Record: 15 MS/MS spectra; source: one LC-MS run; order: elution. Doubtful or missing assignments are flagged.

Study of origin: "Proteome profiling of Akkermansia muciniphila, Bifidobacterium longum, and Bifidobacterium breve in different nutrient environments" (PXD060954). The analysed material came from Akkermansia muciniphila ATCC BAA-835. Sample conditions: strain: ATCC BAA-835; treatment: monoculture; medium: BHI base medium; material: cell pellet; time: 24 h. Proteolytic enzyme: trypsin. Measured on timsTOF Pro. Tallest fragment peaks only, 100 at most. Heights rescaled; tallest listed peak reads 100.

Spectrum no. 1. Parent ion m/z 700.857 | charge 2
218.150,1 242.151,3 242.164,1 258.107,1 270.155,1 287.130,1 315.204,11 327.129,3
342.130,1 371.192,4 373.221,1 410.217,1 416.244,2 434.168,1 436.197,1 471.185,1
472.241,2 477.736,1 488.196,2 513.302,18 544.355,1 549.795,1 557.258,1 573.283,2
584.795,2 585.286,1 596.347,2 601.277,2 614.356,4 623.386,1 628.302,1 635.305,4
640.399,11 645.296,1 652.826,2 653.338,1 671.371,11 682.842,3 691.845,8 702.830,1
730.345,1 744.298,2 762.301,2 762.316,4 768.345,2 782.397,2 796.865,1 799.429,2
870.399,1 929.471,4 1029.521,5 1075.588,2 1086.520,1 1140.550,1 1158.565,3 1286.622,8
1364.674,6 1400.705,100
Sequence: LQETEQGTPTPAK at M+1 [0.99]
Formula: C59H98N16O23; Bonds covered: 11 of 12; Order not shown by the fragments: A12-K13
What each peak is: 218.150 y2, 242.151 b2, 315.204 y3, 371.192 b3, 416.244 y4, 472.241 b4, 488.196 int(QETE), 513.302 y5, 596.347 y6-H2O, 601.277 b5, 614.356 y6, 635.305 y12-NH3++, 671.371 y7, 691.845 parent-NH3++, 768.345 b7-H2O, 782.397 y8-NH3, 799.429 y8, 1029.521 y10, 1140.550 y11-H2O, 1158.565 y11, 1286.622 y12

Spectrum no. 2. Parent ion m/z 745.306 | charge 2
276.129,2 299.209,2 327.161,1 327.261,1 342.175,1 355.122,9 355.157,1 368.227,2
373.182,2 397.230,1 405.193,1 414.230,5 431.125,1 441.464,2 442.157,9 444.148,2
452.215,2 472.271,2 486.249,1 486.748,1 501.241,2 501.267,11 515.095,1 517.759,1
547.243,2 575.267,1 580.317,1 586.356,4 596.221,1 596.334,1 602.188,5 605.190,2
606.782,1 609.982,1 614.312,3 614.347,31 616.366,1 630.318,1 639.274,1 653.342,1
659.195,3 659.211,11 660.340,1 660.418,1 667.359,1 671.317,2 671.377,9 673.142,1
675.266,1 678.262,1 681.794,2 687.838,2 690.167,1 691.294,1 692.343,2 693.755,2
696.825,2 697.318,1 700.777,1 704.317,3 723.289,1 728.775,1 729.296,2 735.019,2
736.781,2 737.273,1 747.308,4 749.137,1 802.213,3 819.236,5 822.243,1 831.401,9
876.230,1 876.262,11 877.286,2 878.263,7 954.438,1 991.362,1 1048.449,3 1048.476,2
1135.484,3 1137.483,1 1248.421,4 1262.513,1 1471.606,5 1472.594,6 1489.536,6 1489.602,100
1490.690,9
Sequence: KLGDSLGC[Carbamidomethyl]GC[Carbamidomethyl]SC[Trioxidation]GK [0.85]; something else [0.15]
Formula: C55H96N18O24S3; Bonds covered: 10 of 13; Order not shown by the fragments: K1-L2, C12-K14
What each peak is: 299.209 b3, 355.122 y3, 414.230 b4, 442.157 y4, 501.267 b5, 586.356 a6, 596.334 b6-H2O, 602.188 y5, 614.347 b6, 659.211 y6, 671.377 b7, 802.213 y7-NH3, 819.236 y7, 831.401 b8, 876.262 y8, 1048.449 b10, 1135.484 b11, 1248.421 y12, 1489.602 parent

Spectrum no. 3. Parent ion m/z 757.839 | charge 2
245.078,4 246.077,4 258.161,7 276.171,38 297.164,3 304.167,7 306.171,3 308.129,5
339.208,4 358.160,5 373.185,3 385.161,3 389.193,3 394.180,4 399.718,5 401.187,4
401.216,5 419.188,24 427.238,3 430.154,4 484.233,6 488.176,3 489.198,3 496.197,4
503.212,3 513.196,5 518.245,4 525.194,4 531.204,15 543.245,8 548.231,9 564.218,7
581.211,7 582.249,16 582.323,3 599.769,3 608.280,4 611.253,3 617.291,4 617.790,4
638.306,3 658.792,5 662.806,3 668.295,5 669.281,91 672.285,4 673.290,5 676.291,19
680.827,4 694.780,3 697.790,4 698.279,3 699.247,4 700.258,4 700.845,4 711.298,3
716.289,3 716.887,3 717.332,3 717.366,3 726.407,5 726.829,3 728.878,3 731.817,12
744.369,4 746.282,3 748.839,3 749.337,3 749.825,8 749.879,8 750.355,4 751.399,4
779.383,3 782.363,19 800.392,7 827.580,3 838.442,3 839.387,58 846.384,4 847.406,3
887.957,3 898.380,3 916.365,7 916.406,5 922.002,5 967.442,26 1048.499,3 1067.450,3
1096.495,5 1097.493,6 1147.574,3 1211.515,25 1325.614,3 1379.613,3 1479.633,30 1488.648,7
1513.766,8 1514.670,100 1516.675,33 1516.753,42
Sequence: W[Trp->Kynurenin]LDEQGISYEDR [0.90]
Formula: C65H95N17O25; Bonds covered: 9 of 11; Order not shown by the fragments: E10-R12
What each peak is: 245.078 int(DE), 276.171 a2, 304.167 b2, 358.160 int(LDE), 401.187 b3-H2O, 419.188 b3, 430.154 int(DEQG), 484.233 y8++, 548.231 b4, 582.249 y4, 662.806 y11++, 669.281 y5, 676.291 b5, 716.289 b6-NH3, 748.839 parent-H2O++, 749.337 parent-NH3++, 782.363 y6, 839.387 y7, 846.384 b7, 916.406 b8-NH3, 967.442 y8, 1096.495 b9, 1097.493 b9 isotope, 1211.515 y10, 1514.670 parent

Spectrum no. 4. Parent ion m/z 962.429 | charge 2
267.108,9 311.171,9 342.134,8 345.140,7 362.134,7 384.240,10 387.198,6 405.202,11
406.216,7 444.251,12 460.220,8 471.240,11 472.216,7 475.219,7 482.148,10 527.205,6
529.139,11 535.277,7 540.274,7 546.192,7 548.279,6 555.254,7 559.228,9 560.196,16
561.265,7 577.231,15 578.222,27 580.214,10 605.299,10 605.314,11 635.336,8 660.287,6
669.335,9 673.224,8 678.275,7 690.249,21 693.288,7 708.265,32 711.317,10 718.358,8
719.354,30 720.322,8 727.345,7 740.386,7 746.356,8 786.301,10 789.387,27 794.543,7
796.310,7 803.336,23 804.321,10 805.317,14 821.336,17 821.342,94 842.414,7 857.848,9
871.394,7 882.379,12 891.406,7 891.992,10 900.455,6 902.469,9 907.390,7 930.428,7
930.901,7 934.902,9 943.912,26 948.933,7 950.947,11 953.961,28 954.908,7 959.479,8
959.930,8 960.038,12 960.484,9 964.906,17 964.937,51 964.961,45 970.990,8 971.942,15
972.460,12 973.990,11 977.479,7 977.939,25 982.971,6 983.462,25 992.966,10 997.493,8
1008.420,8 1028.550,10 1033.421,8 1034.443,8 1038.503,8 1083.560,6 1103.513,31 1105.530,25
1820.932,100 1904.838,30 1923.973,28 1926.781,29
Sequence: W[Dioxidation]QTEMLPAGGTDAGAMQK [0.35]; something else [0.65]
What each peak is: 406.216 y3, 460.220 y4-NH3, 560.196 b4-NH3, 577.231 b4, 605.314 y6, 690.249 b5-H2O, 708.265 b5, 720.322 y7, 803.336 b6-H2O, 804.321 b6-NH3, 821.342 b6, 1103.513 y12

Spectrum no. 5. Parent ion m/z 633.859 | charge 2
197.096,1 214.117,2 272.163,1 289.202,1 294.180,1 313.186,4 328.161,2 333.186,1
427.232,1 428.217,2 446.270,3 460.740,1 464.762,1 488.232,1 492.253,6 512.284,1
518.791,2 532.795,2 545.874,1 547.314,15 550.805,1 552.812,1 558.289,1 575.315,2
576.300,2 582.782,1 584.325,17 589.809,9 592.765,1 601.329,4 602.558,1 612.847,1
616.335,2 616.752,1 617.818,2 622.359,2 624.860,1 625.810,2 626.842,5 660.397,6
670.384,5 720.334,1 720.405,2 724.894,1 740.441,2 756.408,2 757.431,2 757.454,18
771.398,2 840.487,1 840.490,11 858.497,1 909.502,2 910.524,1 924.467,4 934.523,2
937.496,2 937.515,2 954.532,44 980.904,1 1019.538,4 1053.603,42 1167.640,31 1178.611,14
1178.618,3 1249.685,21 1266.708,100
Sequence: VNVNT[Dehydrated]PITITGR [0.90]
Formula: C55H95N17O17; Bonds covered: 9 of 11; Order not shown by the fragments: T10-R12
What each peak is: 214.117 b2, 294.180 int(T[Dehydrated]PI), 313.186 b3, 328.161 int(NVN), 333.186 y3, 427.232 b4, 446.270 y4, 492.253 b5-H2O, 518.791 y10-NH3++, 547.314 y5, 575.315 y11-H2O++, 584.325 y11++, 624.860 parent-H2O++, 660.397 y6, 720.405 b7, 757.454 y7, 840.490 y8, 934.523 b9, 937.515 y9-NH3, 954.532 y9, 1053.603 y10, 1167.640 y11, 1266.708 parent

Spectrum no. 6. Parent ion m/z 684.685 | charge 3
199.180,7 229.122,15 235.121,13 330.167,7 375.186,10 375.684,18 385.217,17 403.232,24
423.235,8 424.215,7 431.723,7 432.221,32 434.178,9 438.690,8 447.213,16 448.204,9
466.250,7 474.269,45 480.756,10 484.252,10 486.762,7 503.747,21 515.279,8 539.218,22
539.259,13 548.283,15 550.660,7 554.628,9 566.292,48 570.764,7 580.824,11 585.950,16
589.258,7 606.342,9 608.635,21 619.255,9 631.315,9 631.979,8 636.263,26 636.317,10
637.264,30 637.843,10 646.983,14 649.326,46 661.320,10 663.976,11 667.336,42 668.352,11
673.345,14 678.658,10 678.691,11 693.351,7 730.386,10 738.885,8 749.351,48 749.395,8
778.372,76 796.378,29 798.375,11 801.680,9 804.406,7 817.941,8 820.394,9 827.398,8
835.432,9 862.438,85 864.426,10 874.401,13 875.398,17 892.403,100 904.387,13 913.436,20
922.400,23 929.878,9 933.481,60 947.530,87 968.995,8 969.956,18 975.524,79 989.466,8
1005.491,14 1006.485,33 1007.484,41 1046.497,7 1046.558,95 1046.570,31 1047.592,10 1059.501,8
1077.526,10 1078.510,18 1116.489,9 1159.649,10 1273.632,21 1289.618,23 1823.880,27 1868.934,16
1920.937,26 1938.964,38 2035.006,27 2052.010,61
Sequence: LLPHTGENIALN[Ammonia-loss]ETYVER [0.75]; something else [0.25]
What each peak is: 199.180 a2, 385.217 y3-H2O, 403.232 y3, 431.723 b8++, 438.690 y7-NH3++, 503.747 y8++, 515.279 b10-NH3++, 539.259 y9++, 548.283 y4-H2O, 566.292 y4, 649.326 y5-H2O, 667.336 y5, 678.691 parent-H2O+++, 693.351 b13++, 730.386 b7-H2O, 778.372 y6-H2O, 796.378 y6, 862.438 b8, 875.398 y7-H2O, 913.436 y16++, 947.530 a9, 975.524 b9, 989.466 y8-NH3, 1006.485 y8, 1007.484 y8 isotope, 1046.558 b10, 1059.501 y9-H2O, 1077.526 y9, 1159.649 b11, 1920.937 y17-H2O, 1938.964 y17

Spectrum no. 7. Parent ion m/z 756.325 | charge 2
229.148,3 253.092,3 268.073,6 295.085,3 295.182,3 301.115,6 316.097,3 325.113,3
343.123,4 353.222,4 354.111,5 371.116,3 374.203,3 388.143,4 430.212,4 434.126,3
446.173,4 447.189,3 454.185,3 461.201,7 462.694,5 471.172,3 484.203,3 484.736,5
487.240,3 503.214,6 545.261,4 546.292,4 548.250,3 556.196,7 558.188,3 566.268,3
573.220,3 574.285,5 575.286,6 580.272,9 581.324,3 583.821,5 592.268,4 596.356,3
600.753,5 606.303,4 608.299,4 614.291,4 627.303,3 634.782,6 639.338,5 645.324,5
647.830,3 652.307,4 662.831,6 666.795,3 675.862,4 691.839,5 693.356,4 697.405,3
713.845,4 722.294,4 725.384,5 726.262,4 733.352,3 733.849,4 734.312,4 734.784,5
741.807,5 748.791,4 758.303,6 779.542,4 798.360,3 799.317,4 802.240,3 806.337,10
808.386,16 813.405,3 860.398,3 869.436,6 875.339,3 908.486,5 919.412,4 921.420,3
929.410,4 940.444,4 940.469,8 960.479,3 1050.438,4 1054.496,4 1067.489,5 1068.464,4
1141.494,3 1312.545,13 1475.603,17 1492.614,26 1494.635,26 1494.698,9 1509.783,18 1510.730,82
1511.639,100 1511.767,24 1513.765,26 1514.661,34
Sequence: QN[Deamidated]GSGQMDLFEER [0.85]; something else [0.15]
Formula: C61H94N18O25S; Bonds covered: 8 of 12; Order not shown by the fragments: Q1-N2, F10-R13
What each peak is: 301.115 b3, 371.116 b4-NH3, 388.143 b4, 556.196 b6-NH3, 573.220 b6, 580.272 y4, 634.782 y11++, 693.356 y5, 808.386 y6, 921.420 y7-H2O, 1050.438 y8-NH3, 1067.489 y8, 1511.639 parent

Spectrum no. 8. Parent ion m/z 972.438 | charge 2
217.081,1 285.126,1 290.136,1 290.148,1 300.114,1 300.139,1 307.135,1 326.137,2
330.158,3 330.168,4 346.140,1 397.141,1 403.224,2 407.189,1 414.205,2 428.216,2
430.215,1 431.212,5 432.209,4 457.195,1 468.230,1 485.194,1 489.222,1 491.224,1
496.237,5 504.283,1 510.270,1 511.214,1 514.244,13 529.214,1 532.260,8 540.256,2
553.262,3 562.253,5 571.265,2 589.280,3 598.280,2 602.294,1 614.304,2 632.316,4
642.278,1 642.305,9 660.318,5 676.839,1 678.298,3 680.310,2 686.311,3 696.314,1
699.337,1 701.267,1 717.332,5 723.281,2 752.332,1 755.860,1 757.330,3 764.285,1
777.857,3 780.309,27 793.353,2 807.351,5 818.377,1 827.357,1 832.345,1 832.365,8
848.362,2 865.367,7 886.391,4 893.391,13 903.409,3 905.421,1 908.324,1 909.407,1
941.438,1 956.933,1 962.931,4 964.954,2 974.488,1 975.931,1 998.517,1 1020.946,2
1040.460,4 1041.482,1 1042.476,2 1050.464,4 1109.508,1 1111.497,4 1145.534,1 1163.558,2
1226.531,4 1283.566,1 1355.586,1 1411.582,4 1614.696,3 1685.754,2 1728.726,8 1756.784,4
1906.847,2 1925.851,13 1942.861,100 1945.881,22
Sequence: TIDTTGAGDAFLGC[Carbamidomethyl]C[Carbamidomethyl]LDR at M+1 [0.99]
Formula: C79H127N23O30S2; Bonds covered: 14 of 17; Order not shown by the fragments: T1-I2, D17-R18
What each peak is: 290.148 y2, 330.168 b3, 403.224 y3, 431.212 b4, 514.244 b5-H2O, 532.260 b5, 571.265 b6-H2O, 589.280 b6, 642.278 y11++, 642.305 b7-H2O, 660.318 b7, 699.337 b8-H2O, 717.332 b8, 723.281 y5, 780.309 y6, 807.351 y15++, 832.365 b9, 893.391 y7, 903.409 b10, 962.931 parent-H2O++, 1040.460 y8, 1050.464 b11, 1111.497 y9, 1145.534 b12-H2O, 1163.558 b12, 1226.531 y10, 1283.566 y11, 1411.582 y13, 1728.726 y16, 1942.861 parent

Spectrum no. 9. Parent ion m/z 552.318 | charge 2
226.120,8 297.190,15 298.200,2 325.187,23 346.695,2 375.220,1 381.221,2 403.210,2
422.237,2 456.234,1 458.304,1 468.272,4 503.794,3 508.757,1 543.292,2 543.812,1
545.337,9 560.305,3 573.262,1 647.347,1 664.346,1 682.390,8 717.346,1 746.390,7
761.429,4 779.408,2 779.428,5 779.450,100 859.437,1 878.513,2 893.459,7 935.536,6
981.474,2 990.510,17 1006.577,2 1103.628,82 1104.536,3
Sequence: PAGVPHSVIAR [0.99]
Formula: C49H82N16O13; Bonds covered: 7 of 10; Cleavage: one end was not made by the enzyme; Order not shown by the fragments: V8-R11
What each peak is: 226.120 b3, 297.190 a4, 325.187 b4, 381.221 y7-H2O++, 422.237 b5, 458.304 y4, 468.272 y9++, 503.794 y10++, 543.812 parent-NH3++, 545.337 y5, 682.390 y6, 761.429 y7-H2O, 779.450 y7, 878.513 y8, 935.536 y9, 1006.577 y10, 1103.628 parent

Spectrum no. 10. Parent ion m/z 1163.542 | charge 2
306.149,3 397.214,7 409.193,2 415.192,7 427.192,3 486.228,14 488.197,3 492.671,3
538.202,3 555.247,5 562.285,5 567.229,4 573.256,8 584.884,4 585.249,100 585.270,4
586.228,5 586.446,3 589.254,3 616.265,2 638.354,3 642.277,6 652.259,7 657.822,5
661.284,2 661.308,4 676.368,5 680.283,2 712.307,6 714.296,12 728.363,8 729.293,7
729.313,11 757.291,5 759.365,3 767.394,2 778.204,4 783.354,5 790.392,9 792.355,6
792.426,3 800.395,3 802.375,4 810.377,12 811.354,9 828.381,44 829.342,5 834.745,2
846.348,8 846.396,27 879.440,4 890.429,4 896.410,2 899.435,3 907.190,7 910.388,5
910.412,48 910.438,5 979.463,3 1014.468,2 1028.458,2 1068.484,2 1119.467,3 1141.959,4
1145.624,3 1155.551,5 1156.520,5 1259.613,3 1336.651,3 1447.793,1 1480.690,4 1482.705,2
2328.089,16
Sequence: SQQAASSSVPAPFGTPVEPPADGE [0.90]
Formula: C100H152N26O38; Bonds covered: 9 of 23; Cleavage: one end was not made by the enzyme; Order not shown by the fragments: S1-A4, S7-V9, P10-F13, G14-T15, P16-V17, P20-E24
What each peak is: 415.192 b4, 486.228 b5, 488.197 y5, 555.247 b6-H2O, 573.256 b6, 585.249 y6, 642.277 b7-H2O, 714.296 y7, 729.313 b8-H2O, 828.381 b9-H2O, 846.396 b9, 910.412 y9, 1068.484 y11, 1480.690 y15

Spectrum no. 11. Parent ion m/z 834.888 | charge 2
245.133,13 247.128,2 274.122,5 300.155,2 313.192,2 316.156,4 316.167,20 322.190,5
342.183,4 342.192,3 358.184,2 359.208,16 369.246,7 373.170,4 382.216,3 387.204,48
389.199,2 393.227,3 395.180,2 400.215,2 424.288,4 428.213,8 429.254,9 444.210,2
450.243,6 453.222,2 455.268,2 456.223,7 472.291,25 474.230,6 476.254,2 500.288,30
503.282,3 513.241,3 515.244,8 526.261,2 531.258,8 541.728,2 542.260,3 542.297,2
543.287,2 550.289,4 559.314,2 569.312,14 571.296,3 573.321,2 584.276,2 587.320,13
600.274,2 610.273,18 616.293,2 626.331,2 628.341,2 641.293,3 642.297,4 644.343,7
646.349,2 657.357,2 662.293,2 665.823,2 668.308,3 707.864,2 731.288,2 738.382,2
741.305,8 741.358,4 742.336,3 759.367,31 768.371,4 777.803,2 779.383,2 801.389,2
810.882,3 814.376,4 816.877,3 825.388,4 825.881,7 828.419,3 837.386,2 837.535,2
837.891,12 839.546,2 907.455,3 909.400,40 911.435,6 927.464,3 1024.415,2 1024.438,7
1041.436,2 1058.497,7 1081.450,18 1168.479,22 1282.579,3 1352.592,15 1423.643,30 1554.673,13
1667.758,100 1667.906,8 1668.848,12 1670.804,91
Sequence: IMAALSGDPAMC[Carbamidomethyl]GAFR at M+1 [0.99]
Formula: C70H114N20O21S3; Bonds covered: 13 of 15; Order not shown by the fragments: P9-A10, F15-R16
What each peak is: 245.133 b2, 274.122 int(MAA), 316.167 b3, 322.190 y2, 359.208 a4, 373.170 int(LSGD), 387.204 b4, 393.227 y3, 450.243 y4, 472.291 a5, 500.288 b5, 569.312 b6-H2O, 587.320 b6, 610.273 y5, 626.331 b7-H2O, 641.293 y12++, 644.343 b7, 741.305 y6, 741.358 b8-H2O, 759.367 b8, 825.388 parent-H2O++, 825.881 parent-NH3++, 909.400 y8, 927.464 b10, 1024.438 y9, 1058.497 b11, 1081.450 y10, 1168.479 y11, 1352.592 y13, 1423.643 y14, 1554.673 y15, 1667.758 parent

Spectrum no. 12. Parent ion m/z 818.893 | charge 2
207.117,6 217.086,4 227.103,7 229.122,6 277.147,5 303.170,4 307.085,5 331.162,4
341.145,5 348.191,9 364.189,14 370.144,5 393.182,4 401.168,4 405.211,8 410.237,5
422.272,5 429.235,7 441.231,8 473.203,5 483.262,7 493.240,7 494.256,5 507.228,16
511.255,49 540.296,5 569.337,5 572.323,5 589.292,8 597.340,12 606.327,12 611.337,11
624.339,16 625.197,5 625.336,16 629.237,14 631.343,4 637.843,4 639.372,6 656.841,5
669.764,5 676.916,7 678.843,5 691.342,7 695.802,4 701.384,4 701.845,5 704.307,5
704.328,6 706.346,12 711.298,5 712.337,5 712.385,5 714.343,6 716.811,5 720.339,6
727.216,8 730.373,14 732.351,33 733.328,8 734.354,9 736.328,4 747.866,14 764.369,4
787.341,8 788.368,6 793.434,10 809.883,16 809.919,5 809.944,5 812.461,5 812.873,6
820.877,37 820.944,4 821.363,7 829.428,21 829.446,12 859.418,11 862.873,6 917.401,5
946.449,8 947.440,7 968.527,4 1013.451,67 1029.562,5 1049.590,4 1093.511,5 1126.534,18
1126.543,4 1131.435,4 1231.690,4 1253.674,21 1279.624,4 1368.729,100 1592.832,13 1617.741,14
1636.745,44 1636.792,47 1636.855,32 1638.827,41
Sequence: DLSLNFDVPASNTDK at M+1 [0.25]; something else [0.75]
What each peak is: 229.122 b2, 429.235 b4, 704.328 y13++, 714.343 y7-H2O, 732.351 y7, 809.883 parent-NH3++, 946.449 y9, 1093.511 y10

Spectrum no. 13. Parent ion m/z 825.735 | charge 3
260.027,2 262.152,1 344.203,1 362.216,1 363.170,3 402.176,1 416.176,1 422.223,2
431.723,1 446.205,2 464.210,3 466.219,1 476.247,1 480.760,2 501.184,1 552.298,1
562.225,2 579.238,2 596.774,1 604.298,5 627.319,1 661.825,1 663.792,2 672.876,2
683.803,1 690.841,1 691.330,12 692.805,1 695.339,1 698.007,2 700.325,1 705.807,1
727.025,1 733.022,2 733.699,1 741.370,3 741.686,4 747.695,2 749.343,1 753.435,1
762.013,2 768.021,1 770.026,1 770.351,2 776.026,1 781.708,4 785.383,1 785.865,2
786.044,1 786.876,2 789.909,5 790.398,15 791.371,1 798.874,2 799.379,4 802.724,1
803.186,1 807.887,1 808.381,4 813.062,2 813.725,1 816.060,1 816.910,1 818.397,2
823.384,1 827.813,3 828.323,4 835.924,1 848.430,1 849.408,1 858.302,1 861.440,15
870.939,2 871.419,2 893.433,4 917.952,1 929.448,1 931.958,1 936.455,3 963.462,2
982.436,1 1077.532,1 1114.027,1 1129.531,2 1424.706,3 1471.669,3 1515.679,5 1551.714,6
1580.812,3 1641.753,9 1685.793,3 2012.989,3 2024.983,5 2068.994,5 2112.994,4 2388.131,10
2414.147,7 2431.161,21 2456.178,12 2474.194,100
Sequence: none found

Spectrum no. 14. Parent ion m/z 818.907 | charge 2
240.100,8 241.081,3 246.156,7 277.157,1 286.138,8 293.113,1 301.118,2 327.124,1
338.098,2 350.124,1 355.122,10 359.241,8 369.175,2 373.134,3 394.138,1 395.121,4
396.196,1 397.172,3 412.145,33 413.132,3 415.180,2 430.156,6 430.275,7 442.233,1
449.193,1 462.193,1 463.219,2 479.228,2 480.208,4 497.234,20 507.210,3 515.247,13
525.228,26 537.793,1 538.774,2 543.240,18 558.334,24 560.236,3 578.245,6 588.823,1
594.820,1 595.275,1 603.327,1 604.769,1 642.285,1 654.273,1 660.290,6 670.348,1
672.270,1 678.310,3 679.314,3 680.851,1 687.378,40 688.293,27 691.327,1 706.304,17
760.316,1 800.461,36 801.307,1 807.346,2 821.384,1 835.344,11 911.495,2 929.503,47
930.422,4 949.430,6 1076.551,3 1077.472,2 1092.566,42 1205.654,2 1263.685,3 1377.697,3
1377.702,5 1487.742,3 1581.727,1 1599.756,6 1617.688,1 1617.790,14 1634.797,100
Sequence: EQDGLYEIEQALAR at M+2 [0.99]
Formula: C70H111N19O26; Bonds covered: 11 of 13; Order not shown by the fragments: E1-Q2, A13-R14
What each peak is: 240.100 b2-H2O, 241.081 b2-NH3, 246.156 y2, 277.157 int(LY), 286.138 int(DGL), 293.113 int(YE), 355.122 b3-H2O, 359.241 y3, 373.134 b3, 412.145 b4-H2O, 413.132 b4-NH3, 430.156 b4, 430.275 y4, 463.219 int(GLYE), 515.247 a5, 525.228 b5-H2O, 543.240 b5, 558.334 y5, 594.820 y10-NH3++, 603.327 y10++, 670.348 y6-NH3, 678.310 a6, 679.314 a6 isotope, 687.378 y6, 688.293 b6-H2O, 706.304 b6, 800.461 y7, 807.346 a7, 835.344 b7, 911.495 y8-H2O, 929.503 y8, 930.422 b8-H2O, 1077.472 b9, 1092.566 y9, 1205.654 y10, 1377.702 y12, 1487.742 y13-H2O, 1634.797 parent

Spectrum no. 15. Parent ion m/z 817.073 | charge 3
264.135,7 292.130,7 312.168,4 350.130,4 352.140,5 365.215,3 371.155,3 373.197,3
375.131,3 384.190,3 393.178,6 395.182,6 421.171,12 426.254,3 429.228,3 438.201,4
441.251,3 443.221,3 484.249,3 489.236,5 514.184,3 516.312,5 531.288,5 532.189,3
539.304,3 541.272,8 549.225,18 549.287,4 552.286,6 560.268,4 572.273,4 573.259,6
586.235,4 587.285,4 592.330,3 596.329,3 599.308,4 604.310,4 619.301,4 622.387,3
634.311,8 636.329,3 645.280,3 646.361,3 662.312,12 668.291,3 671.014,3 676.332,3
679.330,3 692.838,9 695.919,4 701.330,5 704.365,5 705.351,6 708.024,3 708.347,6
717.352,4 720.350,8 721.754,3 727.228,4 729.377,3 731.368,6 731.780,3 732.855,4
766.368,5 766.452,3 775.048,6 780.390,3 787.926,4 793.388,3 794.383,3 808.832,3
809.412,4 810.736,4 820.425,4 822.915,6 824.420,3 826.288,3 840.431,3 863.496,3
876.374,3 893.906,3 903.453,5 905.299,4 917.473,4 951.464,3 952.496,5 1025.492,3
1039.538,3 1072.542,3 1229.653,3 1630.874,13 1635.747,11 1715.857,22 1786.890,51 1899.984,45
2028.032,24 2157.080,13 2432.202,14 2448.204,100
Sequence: AGYEQIAAIFLETADNEKEHAK at M+1 [0.90]
Formula: C108H166N28O37; Bonds covered: 9 of 21; Order not shown by the fragments: A1-Y3, L11-K18, E19-K22
What each peak is: 264.135 a3, 292.130 b3, 393.178 a4, 421.171 b4, 484.249 y4, 549.225 b5, 645.280 b6-NH3, 662.312 b6, 692.838 y12++, 766.368 y13++, 810.736 parent-H2O+++, 822.915 y14++, 917.473 b9, 1715.857 y15, 1786.890 y16, 1899.984 y17, 2028.032 y18, 2157.080 y19, 2448.204 parent